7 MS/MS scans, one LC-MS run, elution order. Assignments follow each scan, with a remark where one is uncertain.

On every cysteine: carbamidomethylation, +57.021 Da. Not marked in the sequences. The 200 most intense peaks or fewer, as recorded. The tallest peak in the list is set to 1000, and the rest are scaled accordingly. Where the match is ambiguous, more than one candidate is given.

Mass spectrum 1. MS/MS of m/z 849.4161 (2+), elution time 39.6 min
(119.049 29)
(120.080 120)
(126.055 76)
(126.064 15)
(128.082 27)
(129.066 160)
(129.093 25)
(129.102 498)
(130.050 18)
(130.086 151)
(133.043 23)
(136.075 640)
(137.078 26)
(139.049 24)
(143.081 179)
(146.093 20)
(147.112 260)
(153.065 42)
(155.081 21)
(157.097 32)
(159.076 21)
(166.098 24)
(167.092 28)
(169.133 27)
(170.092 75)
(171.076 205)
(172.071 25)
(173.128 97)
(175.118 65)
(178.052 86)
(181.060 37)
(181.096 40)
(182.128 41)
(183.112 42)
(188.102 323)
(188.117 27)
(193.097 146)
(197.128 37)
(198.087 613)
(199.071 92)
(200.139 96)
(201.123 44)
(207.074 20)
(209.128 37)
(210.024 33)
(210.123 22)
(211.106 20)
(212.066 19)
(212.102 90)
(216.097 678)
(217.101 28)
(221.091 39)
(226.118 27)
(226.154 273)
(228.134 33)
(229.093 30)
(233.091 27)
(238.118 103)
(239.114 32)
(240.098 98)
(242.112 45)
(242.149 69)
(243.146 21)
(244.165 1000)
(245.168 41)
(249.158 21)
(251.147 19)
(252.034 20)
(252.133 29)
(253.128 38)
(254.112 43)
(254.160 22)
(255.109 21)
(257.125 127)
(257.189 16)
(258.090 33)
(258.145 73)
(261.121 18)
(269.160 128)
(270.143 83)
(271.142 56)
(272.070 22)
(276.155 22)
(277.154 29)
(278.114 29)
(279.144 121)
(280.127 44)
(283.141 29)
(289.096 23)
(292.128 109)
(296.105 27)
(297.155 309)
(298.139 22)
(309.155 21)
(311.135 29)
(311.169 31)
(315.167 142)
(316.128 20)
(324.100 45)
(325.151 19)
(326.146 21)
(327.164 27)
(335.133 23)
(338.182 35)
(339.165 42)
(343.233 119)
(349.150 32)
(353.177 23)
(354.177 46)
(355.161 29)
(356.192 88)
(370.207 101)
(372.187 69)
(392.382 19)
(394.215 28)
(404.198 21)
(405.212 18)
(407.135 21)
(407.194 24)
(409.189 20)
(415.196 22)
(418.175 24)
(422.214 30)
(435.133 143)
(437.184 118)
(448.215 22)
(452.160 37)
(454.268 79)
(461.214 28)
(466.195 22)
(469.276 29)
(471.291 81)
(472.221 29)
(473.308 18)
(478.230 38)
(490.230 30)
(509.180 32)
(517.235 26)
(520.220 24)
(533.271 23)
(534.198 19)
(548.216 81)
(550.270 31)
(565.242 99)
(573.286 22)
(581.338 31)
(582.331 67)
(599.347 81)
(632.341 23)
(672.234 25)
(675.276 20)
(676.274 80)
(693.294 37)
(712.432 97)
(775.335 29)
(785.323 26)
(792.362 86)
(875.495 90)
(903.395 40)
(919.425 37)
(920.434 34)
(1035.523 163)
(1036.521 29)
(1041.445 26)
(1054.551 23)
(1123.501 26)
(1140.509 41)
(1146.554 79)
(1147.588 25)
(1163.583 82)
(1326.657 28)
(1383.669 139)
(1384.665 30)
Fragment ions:
129.102 y1-18
130.086 y1-17
133.043 immonium C(cam)
136.075 immonium Y
137.078 immonium Y 13C
147.112 y1
157.097 internal VG
169.133 internal VP-28
173.128 internal TV-28
183.112 internal TV-18
188.102 a2
193.097 internal GY-28
197.128 internal VP
198.087 b2-18
199.071 b2-17
200.139 internal QV-28
201.123 internal TV
216.097 b2
217.101 b2 13C
221.091 internal GY
226.154 y2-18
228.134 internal QV
242.149 internal LQ
244.165 y2
245.168 y2 13C
249.158 internal YL-28
257.125 internal QQ
258.145 internal TVG
277.154 internal YL
289.096 internal QC
292.128 internal YQ
296.105 internal CY-28
297.155 b3-18
298.139 b3-17
315.167 b3
324.100 internal CY
343.233 y3
349.150 internal GYQ
354.177 b4-18
355.161 b4-17
356.192 internal QQV
370.207 internal LQQ
372.187 b4
405.212 internal YLQ
437.184 internal CYL
448.215 internal VGYQ
452.160 internal YQC
454.268 y4-17
469.276 internal LQQV
471.291 y4
509.180 internal GYQC
517.235 b5-18
533.271 internal YLQQ
565.242 internal QCYL
599.347 y5
712.432 y6
875.495 y7
1035.523 y8
1036.521 y8 13C
1146.554 y9-17
1163.583 y9
1326.657 y10
1383.669 y11
1384.665 y11 13C
Candidate: NTVGYQCYLQQVPK
Confidence: very high, 99%
Matched intensity: 64%
Cleavages seen: 12 of 13
Stretches of unproven order: N1-T2

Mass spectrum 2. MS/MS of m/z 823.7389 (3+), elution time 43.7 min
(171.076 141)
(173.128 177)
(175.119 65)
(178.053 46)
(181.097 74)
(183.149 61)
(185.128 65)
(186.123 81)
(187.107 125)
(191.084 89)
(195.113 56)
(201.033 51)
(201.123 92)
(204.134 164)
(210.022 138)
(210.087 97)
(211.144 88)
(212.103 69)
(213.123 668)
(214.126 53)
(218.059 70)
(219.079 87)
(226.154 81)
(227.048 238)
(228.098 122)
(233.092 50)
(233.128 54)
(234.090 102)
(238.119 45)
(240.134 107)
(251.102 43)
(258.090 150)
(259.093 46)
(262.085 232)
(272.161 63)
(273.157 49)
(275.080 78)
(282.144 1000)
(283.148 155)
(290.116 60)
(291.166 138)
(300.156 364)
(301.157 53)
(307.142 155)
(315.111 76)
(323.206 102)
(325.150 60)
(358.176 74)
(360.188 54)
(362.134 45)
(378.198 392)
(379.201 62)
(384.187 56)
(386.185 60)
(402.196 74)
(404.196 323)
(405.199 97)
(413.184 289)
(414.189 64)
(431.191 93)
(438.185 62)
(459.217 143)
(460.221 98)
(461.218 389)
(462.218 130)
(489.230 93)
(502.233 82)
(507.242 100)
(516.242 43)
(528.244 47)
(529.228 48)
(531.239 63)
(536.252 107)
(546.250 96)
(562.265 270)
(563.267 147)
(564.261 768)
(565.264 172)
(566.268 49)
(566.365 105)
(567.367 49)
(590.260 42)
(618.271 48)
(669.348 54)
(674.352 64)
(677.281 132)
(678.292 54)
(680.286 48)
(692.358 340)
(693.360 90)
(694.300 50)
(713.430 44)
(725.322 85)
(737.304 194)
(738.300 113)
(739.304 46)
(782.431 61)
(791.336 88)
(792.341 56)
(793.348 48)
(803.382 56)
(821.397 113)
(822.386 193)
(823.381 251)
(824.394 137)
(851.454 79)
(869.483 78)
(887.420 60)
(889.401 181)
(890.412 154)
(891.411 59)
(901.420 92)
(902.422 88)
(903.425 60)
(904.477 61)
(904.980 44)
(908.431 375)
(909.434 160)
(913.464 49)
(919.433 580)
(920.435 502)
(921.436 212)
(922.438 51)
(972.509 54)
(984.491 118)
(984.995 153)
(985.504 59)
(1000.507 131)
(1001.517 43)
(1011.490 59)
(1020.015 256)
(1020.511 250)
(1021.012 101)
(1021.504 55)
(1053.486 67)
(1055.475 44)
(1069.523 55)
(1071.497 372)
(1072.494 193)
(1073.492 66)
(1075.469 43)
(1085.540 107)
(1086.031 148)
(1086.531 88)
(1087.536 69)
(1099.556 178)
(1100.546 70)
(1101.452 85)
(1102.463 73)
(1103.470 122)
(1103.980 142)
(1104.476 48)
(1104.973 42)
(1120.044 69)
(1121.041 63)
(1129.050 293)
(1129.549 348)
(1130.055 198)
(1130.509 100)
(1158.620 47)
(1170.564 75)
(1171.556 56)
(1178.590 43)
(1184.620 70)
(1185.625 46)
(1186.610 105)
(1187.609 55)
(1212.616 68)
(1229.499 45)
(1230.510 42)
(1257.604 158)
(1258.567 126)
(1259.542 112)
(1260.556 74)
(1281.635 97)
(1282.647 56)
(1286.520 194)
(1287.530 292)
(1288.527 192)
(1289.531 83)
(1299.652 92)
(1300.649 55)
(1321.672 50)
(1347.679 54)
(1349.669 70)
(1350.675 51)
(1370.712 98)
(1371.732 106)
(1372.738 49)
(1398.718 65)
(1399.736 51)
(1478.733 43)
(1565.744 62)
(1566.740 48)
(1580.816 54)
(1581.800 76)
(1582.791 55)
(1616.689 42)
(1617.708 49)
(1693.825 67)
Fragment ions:
173.128 internal IS-28
183.149 internal PL-28
185.128 a2
186.123 y2-18
187.107 y2-17
191.084 internal SM-28
195.113 b2-18
201.123 internal IS
204.134 y2
211.144 internal PL
213.123 b2
214.126 b2 13C
219.079 internal SM
233.092 internal YS-18
251.102 internal YS
272.161 a3
273.157 y3-18
282.144 b3-18
283.148 b3-18 13C
290.116 internal SMA
291.166 y3
300.156 b3
301.157 b3 13C
360.188 y4-18
378.198 y4
379.201 y4 13C
402.196 y8-18^2
413.184 b4-18
414.189 b4-18 13C
431.191 b4
489.230 y5-18
502.233 b5
507.242 y5
536.252 y10^2
546.250 y6-18
564.261 y6
565.264 y6 13C
566.268 y6 13C2
674.352 y7-18
692.358 y7
693.360 y7 13C
803.382 y8-18
821.397 y8
889.401 b8
890.412 b8 13C
891.411 b8 13C2
904.477 y17^2
904.980 y17^2 13C
908.431 y9
909.434 y9 13C
984.491 y18^2
984.995 y18^2 13C
985.504 y18^2 13C2
1011.490 y19-17^2
1020.015 y19^2
1020.511 y19^2 13C
1021.012 y19^2 13C2
1053.486 y10-18
1071.497 y10
1072.494 y10 13C
1073.492 y10 13C2
1085.540 y20^2
1120.044 y21-18^2
1129.050 y21^2
1129.549 y21^2 13C
1130.055 y21^2 13C2
1170.564 y11
1178.590 y22^2
1184.620 a11
1185.625 a11 13C
1212.616 b11
1257.604 y12
1281.635 b12-18
1282.647 b12-18 13C
1299.652 b12
1300.649 b12 13C
1398.718 b13
1580.816 y15
Candidate: [Acetyl]-AVSMACARPLISVYSEKGESSGK
Confidence: very high, 99%
Matched intensity: 48%
Cleavages seen: 18 of 22
Protein's organism: Xenopus laevis
Stretches of unproven order: A7-R8, P9-I11, G22-K23

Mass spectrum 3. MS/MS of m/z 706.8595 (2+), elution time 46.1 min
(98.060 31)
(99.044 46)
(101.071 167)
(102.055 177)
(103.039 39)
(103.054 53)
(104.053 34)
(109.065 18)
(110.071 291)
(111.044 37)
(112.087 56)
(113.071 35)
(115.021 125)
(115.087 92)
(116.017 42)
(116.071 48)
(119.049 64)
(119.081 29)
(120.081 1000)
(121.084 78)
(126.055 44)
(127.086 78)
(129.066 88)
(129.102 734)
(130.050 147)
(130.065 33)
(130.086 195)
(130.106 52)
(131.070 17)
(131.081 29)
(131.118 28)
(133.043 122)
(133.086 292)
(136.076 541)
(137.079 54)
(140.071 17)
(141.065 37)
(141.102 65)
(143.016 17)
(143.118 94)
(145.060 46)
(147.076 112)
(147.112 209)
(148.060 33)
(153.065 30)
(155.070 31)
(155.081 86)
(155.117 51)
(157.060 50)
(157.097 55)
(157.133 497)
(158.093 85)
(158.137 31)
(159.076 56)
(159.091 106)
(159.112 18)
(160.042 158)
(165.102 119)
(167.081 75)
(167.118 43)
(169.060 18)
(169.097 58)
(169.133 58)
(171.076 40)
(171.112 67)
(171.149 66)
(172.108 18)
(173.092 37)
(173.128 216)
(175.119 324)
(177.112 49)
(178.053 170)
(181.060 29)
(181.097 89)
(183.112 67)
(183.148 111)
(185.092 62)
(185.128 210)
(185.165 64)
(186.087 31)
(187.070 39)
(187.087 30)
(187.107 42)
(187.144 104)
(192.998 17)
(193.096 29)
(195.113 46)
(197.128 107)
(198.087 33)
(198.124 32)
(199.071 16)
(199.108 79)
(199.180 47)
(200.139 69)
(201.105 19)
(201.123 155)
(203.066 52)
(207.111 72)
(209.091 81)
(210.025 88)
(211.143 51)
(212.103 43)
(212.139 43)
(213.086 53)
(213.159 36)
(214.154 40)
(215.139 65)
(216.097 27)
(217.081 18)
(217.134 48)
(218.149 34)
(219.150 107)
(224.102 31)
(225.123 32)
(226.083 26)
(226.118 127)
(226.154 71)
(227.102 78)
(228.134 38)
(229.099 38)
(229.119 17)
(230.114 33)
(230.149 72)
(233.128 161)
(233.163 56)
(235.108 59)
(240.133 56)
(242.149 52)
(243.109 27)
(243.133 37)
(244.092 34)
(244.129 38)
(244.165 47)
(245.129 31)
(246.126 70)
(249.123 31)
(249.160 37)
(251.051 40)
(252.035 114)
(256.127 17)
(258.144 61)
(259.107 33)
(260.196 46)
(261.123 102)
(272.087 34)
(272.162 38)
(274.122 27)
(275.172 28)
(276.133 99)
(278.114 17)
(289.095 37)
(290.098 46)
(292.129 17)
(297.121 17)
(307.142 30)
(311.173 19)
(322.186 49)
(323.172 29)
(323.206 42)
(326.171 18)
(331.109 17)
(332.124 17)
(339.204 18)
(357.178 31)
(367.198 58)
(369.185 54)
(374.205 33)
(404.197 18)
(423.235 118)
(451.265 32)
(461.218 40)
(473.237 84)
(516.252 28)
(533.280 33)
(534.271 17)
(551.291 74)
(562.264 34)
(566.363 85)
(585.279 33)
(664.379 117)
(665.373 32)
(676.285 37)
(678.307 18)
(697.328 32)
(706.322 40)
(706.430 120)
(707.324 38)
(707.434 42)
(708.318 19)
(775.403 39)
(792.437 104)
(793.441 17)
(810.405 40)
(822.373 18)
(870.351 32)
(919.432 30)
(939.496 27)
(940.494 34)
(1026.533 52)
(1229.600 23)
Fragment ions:
101.071 immonium Q
112.087 immonium R-17
120.081 immonium F
121.084 immonium F 13C
157.133 a2
158.093 y1-17
158.137 a2 13C
167.118 b2-18
175.119 y1
185.128 b2
244.165 a3
272.087 internal SDS-18
272.162 b3
290.098 internal SDS
322.186 y2
423.235 y3
533.280 y4-18
534.271 y4-17
551.291 y4
664.379 y5
775.403 y6-17
792.437 y6
793.441 y6 13C
939.496 y7
1026.533 y8
Candidate: ALSDSFQLQTFR
Confidence: very high, 99%
Matched intensity: 23%
Cleavages seen: 10 of 11
Stretches of unproven order: A1-L2

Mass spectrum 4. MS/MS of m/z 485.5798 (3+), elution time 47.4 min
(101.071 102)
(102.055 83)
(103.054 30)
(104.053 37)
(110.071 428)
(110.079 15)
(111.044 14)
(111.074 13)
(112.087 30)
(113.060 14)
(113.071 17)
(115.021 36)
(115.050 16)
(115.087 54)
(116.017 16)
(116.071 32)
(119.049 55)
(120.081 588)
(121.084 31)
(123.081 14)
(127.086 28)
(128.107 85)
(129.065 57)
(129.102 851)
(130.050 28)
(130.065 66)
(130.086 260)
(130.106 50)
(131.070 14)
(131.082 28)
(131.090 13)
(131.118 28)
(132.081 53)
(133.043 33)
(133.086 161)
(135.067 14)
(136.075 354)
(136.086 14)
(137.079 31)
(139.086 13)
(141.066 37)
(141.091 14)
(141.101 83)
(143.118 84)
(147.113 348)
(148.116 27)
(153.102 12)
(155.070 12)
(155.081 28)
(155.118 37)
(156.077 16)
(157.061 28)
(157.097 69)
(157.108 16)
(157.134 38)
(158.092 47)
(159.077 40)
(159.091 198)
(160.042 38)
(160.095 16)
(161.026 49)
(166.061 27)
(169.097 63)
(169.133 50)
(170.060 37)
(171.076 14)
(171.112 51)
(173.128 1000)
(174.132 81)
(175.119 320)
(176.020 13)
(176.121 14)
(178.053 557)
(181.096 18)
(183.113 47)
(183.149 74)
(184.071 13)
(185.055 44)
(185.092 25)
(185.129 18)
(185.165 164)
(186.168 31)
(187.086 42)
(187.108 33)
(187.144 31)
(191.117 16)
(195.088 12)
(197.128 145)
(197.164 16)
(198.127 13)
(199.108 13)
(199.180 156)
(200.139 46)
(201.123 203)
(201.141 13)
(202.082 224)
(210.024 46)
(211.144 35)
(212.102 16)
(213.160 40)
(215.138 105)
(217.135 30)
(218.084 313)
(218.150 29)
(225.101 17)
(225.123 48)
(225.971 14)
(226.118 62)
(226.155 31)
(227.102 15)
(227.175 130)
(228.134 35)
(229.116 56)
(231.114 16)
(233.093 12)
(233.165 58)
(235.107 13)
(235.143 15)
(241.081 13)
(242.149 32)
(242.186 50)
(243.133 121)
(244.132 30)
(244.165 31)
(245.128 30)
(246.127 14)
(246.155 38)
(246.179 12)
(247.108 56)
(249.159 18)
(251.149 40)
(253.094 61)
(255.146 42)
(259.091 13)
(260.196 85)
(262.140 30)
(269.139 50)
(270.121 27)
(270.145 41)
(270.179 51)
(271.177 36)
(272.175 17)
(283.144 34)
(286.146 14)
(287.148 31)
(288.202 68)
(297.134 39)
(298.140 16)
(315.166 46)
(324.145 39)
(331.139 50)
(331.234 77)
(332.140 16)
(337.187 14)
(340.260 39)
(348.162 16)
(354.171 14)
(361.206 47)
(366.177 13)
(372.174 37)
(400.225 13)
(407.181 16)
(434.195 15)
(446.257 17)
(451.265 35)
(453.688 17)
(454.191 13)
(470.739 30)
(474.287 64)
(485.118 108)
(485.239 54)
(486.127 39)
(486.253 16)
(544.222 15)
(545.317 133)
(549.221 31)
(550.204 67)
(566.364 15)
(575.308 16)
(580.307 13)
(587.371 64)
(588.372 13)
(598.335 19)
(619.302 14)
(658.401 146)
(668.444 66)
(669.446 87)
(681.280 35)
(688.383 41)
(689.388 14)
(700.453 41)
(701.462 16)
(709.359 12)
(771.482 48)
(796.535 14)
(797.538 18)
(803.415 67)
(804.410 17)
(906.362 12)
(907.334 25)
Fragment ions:
101.071 immonium Q
102.055 immonium E
110.071 immonium H
111.074 immonium H 13C
129.102 y1-18
130.086 y1-17
147.113 y1
148.116 y1 13C
159.091 immonium W
160.095 immonium W 13C
173.128 a2
174.132 a2 13C
183.113 b2-18
201.123 b2
242.186 y2-18
260.196 y2
331.234 y3
366.177 internal HDL
446.257 y4
470.739 y8^2
575.308 y5
688.383 y6
689.388 y6 13C
803.415 y7
Candidate: SLQWHDLEDALK
Confidence: very high, 99%
Matched intensity: 32%
Cleavages seen: 9 of 11
Stretches of unproven order: S1-L2, Q3-W4

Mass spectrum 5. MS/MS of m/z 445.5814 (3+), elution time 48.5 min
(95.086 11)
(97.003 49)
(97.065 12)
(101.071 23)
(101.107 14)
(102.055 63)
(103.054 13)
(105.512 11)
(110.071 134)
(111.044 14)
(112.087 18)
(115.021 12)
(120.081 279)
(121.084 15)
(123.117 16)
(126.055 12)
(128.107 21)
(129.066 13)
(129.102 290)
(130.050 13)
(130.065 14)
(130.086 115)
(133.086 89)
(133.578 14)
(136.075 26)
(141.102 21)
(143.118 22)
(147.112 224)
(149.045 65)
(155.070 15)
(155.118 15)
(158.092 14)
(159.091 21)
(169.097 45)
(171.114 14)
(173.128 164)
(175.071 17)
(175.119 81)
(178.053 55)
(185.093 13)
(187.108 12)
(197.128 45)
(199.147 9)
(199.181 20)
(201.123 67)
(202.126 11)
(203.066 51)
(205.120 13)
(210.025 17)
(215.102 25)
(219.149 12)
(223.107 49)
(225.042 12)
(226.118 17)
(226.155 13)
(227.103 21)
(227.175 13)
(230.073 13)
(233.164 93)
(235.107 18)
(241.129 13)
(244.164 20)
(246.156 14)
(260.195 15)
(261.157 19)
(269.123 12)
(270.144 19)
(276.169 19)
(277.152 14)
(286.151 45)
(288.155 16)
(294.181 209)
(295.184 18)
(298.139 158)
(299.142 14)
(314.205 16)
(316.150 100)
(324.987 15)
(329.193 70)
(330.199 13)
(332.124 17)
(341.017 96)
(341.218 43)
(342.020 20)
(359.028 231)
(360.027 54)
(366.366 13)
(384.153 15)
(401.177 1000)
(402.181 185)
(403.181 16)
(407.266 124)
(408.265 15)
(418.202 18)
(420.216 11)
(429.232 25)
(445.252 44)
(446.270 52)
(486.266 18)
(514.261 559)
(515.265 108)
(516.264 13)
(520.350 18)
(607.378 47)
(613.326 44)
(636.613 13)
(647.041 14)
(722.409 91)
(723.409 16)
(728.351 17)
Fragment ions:
101.107 immonium K
102.055 immonium E
112.087 immonium R-17
120.081 immonium F
121.084 immonium F 13C
129.102 y1-18
130.086 y1-17
147.112 y1
173.128 internal SI-28
175.071 internal DS-28
187.108 internal VD-28
199.181 internal IL-28
201.123 internal SI
202.126 internal SI 13C
203.066 internal DS
215.102 internal VD
227.175 internal IL
233.164 internal LF-28
261.157 internal LF
269.123 b2-17
276.169 y2-18
277.152 y2-17
286.151 b2
294.181 y2
295.184 y2 13C
298.139 internal DSI-18
299.142 internal DSI-18 13C
314.205 internal SIL
316.150 internal DSI
384.153 b3-17
401.177 b3
402.181 b3 13C
403.181 b3 13C2
407.266 y3
408.265 y3 13C
429.232 internal DSIL
486.266 a4
514.261 b4
515.265 b4 13C
516.264 b4 13C2
520.350 y4
607.378 y5
613.326 b5
722.409 y6
723.409 y6 13C
728.351 b6
Candidate: REDIVDSILFK
Confidence: very high, 99%
Matched intensity: 70%
Cleavages seen: 9 of 10
Stretches of unproven order: R1-E2

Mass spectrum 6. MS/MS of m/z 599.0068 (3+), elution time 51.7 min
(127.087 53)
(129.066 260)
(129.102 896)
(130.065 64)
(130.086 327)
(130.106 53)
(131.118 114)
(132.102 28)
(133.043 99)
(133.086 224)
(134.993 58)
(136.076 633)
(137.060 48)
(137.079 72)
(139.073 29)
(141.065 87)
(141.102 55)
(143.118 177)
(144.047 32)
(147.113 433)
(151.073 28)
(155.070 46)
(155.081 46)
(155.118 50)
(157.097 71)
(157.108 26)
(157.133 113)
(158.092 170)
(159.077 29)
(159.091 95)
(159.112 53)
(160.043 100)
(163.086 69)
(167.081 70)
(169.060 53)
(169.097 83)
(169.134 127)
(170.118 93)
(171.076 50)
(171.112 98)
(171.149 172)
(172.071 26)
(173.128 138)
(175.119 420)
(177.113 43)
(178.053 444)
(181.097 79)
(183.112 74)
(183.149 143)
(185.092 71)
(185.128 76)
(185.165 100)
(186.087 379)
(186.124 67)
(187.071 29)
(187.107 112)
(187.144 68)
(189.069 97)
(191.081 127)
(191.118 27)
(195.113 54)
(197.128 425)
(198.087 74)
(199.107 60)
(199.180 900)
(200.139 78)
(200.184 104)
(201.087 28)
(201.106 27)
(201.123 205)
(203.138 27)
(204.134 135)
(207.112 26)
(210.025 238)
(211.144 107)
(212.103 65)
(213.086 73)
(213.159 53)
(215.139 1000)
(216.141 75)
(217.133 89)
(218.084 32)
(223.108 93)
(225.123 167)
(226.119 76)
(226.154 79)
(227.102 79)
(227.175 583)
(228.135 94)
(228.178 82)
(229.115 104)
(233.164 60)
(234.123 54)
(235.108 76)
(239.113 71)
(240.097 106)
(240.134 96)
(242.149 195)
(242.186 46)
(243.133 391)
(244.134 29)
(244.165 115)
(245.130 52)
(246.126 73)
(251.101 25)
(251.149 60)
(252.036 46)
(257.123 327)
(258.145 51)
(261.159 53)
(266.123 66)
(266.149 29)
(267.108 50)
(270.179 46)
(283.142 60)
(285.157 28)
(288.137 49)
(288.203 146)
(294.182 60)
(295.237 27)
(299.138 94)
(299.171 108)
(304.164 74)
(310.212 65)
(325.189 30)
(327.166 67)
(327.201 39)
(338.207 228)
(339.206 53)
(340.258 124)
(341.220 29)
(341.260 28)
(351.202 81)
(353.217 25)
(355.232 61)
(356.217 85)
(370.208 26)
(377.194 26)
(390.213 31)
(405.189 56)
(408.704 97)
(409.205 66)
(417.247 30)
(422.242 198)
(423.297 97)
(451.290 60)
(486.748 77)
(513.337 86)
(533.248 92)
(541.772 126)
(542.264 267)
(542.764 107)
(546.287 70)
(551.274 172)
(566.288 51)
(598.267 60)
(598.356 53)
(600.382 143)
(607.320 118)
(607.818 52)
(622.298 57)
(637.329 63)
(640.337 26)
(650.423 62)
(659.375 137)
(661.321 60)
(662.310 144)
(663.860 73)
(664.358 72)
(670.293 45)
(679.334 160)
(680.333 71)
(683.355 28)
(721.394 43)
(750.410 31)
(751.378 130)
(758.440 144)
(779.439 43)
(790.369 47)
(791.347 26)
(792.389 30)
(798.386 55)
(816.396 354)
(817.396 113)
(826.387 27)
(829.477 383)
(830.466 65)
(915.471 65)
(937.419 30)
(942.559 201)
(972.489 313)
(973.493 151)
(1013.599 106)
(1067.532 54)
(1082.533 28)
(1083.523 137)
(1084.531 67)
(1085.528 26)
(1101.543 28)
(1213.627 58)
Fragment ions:
129.102 y1-18
130.086 y1-17
130.106 y1-18 13C
147.113 y1
215.139 a2
216.141 a2 13C
225.123 b2-18
243.133 b2
244.134 b2 13C
285.157 internal QGV
294.182 y2
299.171 internal LQG
338.207 b3-18
340.258 internal ILI
341.260 internal ILI 13C
351.202 y3
355.232 internal LLQ
356.217 b3
408.704 y7^2
409.205 y7^2 13C
422.242 y4
451.290 b4-18
486.748 y9^2
541.772 y10-18^2
542.264 y10-17^2
542.764 y10-17^2 13C
551.274 y5
607.320 y11^2
607.818 y11^2 13C
661.321 y6-18
662.310 y6-17
663.860 y12^2
664.358 y12^2 13C
679.334 y6
680.333 y6 13C
798.386 y7-18
816.396 y7
817.396 y7 13C
915.471 y8
972.489 y9
973.493 y9 13C
1082.533 y10-18
1083.523 y10-17
1084.531 y10-17 13C
1085.528 y10-17 13C2
1213.627 y11
Candidate: EILILLQGVHQEAGFK
Confidence: high, 95%
Matched intensity: 33%
Cleavages seen: 13 of 15
Stretches of unproven order: E1-I2, L6-Q7

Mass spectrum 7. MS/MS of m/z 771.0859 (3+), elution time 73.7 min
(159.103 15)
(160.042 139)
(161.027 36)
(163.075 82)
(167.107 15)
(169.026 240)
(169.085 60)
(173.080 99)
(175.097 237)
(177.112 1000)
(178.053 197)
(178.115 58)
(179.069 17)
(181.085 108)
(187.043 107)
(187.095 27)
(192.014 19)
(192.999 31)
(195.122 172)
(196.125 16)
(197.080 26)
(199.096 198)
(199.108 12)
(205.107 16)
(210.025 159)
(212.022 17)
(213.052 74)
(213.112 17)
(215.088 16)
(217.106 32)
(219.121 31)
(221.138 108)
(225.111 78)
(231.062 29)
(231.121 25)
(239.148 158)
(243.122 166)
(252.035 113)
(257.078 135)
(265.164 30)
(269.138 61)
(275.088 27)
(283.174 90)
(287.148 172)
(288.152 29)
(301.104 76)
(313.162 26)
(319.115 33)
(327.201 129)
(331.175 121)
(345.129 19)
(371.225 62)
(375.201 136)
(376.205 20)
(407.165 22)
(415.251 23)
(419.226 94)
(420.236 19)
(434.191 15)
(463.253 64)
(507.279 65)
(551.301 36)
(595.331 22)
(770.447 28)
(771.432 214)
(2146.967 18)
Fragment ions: nothing assigned
Candidate: none found

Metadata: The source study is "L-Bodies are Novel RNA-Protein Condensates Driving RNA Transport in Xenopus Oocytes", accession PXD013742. The sample analysed here came from Xenopus laevis. Experimental condition: material: oocyte lysate, cross-linked, size-exclusion void-volume fractions; time: stage II oocyte. The proteins were cleaved with trypsin. Spectrometer: Q Exactive.